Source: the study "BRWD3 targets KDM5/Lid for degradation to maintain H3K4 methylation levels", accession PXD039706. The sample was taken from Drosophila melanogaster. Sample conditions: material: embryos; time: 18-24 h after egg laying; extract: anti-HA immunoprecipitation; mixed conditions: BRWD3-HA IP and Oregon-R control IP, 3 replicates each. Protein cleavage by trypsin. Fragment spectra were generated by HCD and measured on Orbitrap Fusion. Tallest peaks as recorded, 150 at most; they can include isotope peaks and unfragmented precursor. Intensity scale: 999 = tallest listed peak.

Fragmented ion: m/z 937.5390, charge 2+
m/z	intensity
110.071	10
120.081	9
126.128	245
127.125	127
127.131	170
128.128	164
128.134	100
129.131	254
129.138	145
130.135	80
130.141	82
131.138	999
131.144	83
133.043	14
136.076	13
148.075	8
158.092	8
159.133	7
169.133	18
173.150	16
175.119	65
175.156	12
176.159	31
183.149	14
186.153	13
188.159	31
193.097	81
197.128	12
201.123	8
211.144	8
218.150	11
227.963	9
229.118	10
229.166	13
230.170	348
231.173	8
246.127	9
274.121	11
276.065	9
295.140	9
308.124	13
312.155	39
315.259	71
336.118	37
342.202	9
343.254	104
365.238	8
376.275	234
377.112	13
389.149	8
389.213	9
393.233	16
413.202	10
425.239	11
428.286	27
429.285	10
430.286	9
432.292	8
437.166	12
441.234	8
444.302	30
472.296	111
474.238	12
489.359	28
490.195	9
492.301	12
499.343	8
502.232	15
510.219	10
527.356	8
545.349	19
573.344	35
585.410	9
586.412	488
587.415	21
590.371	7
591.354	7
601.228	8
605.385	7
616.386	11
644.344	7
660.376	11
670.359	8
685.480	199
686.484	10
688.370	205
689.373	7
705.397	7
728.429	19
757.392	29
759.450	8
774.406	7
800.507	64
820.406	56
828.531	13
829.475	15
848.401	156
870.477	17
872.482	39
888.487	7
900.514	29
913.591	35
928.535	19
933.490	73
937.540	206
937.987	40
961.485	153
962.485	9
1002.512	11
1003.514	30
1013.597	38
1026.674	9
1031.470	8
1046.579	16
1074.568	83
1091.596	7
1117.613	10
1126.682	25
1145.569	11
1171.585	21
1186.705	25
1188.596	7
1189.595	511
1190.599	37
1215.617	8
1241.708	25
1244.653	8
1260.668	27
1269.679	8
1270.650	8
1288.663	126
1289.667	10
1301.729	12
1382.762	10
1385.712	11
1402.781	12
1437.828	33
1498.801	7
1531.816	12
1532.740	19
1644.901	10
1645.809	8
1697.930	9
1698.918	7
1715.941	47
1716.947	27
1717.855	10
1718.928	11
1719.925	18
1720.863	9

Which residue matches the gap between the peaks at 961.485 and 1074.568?
Between the peaks lies a gap of 113.083, matching leucine or isoleucine (L/I), for which the residue mass is 113.084.

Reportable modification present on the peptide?
Yes, it is modified: a TMT 6/10/11-plex tag on the N-terminus, carbamidomethylation on C5 and a TMT 6/10/11-plex tag on K12.

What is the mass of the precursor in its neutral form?
Mass (neutral) 1873.063 Da, computed as (m/z − 1.00728) × 2.

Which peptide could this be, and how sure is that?
[TMT6plex]-LETDC[Carbamidomethyl]LIDVPIK[TMT6plex] (confident, 99%)

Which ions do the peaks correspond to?
376.275 y1, 489.359 y2, 586.412 y3, 685.480 y4, 800.507 y5, 913.591 y6, 1026.674 y7, 1186.705 y8, 1301.729 y9, 1402.781 y10, 1531.816 y11, 343.254 b1, 472.296 b2, 573.344 b3, 688.370 b4, 848.401 b5, 961.485 b6, 1074.568 b7, 1189.595 b8, 1288.663 b9, 1385.712 b10, 1498.801 b11, 670.359 b4-H2O, 1171.585 b8-H2O, 1270.650 b9-H2O, 315.259 a1, 444.302 a2, 545.349 a3, 660.376 a4, 820.406 a5, 933.490 a6, 1046.579 a7, 1260.668 a9, 928.535 precursor-H2O++, 937.540 precursor++, 169.133 internal-VP-CO, 183.149 internal-PI-CO, 197.128 internal-VP, 201.123 internal-ID-CO, 211.144 internal-PI, 229.118 internal-ID, 246.127 internal-C[Carbamidomethyl]L-CO, 274.121 internal-C[Carbamidomethyl]L, 276.065 internal-DC[Carbamidomethyl], 312.155 internal-DVP, 342.202 internal-LID, 377.112 internal-TDC[Carbamidomethyl], 389.149 internal-DC[Carbamidomethyl]L, 425.239 internal-IDVP, 490.195 internal-TDC[Carbamidomethyl]L, 502.232 internal-DC[Carbamidomethyl]LI, 133.043 imm(C(cam)), 230.170 intact tag, 126.128 reporter ion, 127.125 reporter ion, 127.131 reporter ion, 128.128 reporter ion, 128.134 reporter ion, 129.131 reporter ion, 129.138 reporter ion, 130.135 reporter ion, 130.141 reporter ion, 131.138 reporter ion, 131.144 reporter ion, 231.173 intact tag isotope, 587.415 y3 isotope, 686.484 y4 isotope, 689.373 b4 isotope, 962.485 b6 isotope, 1190.599 b8 isotope, 1289.667 b9 isotope

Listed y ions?
y1, y2, y3, y4, y5, y6, y7, y8, y9, y10 and y11.

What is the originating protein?
receptor protein serine/threonine kinase (tkv-RC, C7LA64), residues 562 to 573; number of other genes with the same peptide: 2.